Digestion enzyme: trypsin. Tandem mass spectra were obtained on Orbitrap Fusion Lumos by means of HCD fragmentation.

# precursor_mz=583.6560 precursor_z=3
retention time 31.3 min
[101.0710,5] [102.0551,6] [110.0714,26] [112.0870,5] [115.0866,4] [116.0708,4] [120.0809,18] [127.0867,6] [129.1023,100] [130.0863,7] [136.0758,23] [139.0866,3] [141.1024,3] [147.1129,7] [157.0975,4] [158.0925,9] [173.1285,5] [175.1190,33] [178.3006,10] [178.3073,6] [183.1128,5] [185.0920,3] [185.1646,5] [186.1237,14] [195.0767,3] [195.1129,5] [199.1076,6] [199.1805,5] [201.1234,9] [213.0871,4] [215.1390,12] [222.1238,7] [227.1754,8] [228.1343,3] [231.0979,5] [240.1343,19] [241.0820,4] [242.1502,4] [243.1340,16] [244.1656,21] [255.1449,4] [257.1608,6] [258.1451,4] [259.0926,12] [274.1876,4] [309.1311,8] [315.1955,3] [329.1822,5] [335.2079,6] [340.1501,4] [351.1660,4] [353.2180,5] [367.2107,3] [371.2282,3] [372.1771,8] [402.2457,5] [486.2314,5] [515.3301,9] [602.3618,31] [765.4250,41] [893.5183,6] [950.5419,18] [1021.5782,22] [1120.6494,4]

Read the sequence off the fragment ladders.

From precursor m/z 583.6560 and charge 3+, the neutral mass comes to 1747.946 Da.

y series (read from the C-terminus; start 19.018, water plus a proton):
y1 175.1190: +156.1012 = R
y2 274.1876: +99.0686 = V
y3 402.2457: +128.0581 = Q
y4 515.3301: +113.0844 = L/I
y5 602.3618: +87.0317 = S
y6 765.4250: +163.0632 = Y
y7 893.5183: +128.0933 = K
y8 950.5419: +57.0236 = G
y9 1021.5782: +71.0363 = A
y10 1120.6494: +99.0712 = V
Whole peptide (MH+) minus the last y ion: 628.30 = a gap of unknown composition

b fragments, read from the N-terminus, starting with one proton (1.007):
b2 258.1451: +257.1378 = maybe E + K, or R + T; order not shown
b3 371.2282: +113.0831 = L/I

The complement of y 1120.6494 lies 258.08 from b 371.2282: maybe E + E

Combined: <gap 257.1378>L<gap 258.08>VAGKYSLQVR. These steps give only the mass of each gap. Each L may be isoleucine.

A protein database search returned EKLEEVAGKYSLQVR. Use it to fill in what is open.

Gap 257.1378 -> EK (257.138)
Gap 258.08 -> EE (258.085)
The peptide's calculated mass is 1747.947 Da.

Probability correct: 99%
Ion assignments:
| m/z | ion |
|---|---|
| 765.43 | y6 |
| 175.12 | y1 |
| 602.36 | y5 |
| 136.08 | Y immonium |
| 1021.58 | y9 |
| 240.13 | b2-H2O |
| 950.54 | y8 |
| 158.09 | y1-NH3 |
| 515.33 | y4 |
| 372.18 | LEE internal |
| 257.16 | y2-NH3 |
| 893.52 | y7 |
| 102.06 | a1 |
| 353.22 | b3-H2O |
| 402.25 | y3 |
| 112.09 | R-NH3 immonium |
| 329.18 | SLQ internal |
| 101.07 | Q immonium |
| 1120.65 | y10 |
| 274.19 | y2 |
| 258.15 | b2 |
| 371.23 | b3 |
| 228.13 | VAG internal |